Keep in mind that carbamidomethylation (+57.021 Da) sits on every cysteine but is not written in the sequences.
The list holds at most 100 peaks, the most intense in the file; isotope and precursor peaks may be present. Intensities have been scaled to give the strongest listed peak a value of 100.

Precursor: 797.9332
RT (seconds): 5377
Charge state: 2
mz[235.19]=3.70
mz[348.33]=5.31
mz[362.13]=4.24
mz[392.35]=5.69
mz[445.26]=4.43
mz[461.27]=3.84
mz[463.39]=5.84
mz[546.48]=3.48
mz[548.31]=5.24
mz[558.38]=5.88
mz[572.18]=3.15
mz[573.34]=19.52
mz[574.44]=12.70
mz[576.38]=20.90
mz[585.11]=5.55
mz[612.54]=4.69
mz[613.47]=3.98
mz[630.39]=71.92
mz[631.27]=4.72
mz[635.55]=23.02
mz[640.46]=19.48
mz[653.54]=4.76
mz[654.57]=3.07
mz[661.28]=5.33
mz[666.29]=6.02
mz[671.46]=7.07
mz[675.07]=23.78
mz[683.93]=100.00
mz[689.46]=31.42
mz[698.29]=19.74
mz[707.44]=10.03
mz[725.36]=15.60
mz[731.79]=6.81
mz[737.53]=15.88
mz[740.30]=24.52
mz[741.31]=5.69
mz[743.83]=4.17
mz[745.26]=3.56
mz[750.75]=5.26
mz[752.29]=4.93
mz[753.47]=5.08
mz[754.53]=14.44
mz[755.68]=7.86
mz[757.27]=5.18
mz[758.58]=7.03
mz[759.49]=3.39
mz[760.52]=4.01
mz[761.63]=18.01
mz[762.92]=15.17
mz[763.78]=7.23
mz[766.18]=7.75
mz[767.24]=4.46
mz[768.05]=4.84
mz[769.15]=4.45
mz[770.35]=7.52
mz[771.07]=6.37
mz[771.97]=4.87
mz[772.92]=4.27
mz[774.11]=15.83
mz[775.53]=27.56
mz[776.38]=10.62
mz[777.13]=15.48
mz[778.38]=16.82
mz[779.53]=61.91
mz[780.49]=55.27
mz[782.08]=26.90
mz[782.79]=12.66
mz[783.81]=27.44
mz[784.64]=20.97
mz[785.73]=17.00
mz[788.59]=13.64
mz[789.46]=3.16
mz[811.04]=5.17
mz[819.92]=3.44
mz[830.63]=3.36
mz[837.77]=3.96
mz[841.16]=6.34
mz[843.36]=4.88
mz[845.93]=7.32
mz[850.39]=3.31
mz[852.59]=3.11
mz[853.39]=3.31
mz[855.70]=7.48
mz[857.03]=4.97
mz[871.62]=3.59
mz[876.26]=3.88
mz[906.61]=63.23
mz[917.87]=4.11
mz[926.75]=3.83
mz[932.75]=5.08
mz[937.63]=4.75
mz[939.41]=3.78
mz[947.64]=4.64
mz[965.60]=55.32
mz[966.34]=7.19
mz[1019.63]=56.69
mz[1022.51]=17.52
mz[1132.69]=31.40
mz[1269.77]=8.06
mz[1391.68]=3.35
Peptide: DLPHLLLYGPNGTGK
Probability correct: 99%
Chemical formula: C73H115N19O21
Error: +0.2 ppm
Explained intensity: 43%
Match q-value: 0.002
Protein match: Replication factor C subunit 5 (RFC5, P38251)
Position in protein: 35-49
Taxon: Saccharomyces cerevisiae
Observed mass: 1593.852 Da
Order not fixed by the main ion series: D1-L2, L7-Y8, P10-T13, G14-K15
Ions assigned:
683.93,y13++
630.39,y7
906.61,y9
1019.63,y10
965.60,b8
689.46,b6
1132.69,y11
675.07,y13-H2O++
635.55,y12++
576.38,b5
573.34,y6
1022.51,b9
1269.77,y12
671.46,b6-H2O
558.38,b5-H2O
463.39,b4
548.31,a5
937.63,a8
631.27,y7 isotope
947.64,b8-H2O
445.26,b4-H2O
1391.68,b13

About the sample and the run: This sample is of Saccharomyces cerevisiae origin. Sample details: run type: fraction series; material: mother cells; time: one synchronized cell cycle from virgin G1 cells; fraction: 16. The protease here was trypsin. For these measurements the instrument was LTQ Orbitrap. Fragments were measured at unit resolution, so match them within 0.5 m/z.